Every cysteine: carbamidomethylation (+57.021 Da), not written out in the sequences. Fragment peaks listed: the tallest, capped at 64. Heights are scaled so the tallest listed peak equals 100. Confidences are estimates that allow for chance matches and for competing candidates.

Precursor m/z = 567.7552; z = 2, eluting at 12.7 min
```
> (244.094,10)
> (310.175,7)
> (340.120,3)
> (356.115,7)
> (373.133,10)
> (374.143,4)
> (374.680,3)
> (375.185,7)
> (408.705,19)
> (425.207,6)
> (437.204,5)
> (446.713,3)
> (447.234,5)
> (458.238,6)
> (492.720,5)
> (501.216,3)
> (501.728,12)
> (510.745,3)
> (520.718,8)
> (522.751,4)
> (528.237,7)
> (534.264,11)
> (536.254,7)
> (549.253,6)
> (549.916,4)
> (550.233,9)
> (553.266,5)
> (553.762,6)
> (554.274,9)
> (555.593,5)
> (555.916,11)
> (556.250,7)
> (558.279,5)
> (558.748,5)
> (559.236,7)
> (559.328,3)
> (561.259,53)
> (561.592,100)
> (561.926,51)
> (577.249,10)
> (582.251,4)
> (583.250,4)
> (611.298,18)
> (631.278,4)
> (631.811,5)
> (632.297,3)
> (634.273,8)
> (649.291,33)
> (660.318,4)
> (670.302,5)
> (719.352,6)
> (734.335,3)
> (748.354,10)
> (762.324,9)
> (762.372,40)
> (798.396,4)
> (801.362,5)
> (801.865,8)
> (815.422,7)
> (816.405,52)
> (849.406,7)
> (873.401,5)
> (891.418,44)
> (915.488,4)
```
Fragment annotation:
ion	m/z
y7	891.418
y6	762.372
y5	649.291
y8-NH3^2	501.728
y4	534.264
b3	373.133
b2	244.094
precursor-NH3^2	559.236
y2	310.175
precursor-H2O^2	558.748
y3	447.234
y7-H2O	873.401
y7-H2O^2	437.204
y5-H2O	631.278
Possible peptides:
  DQEIDSHYK - very high, 99%
PTMs: none
Explained intensity: 26%
Backbone bonds with an ion: 6 of 8
Order not shown by the fragments: D1-Q2, Y8-K9

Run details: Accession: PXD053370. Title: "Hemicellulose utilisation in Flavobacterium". The analysed material came from Flavobacterium sp. F52. Sample details: material: whole cells; medium: minimal A medium with glucose. The enzyme used for digestion was trypsin. Run on Orbitrap Fusion.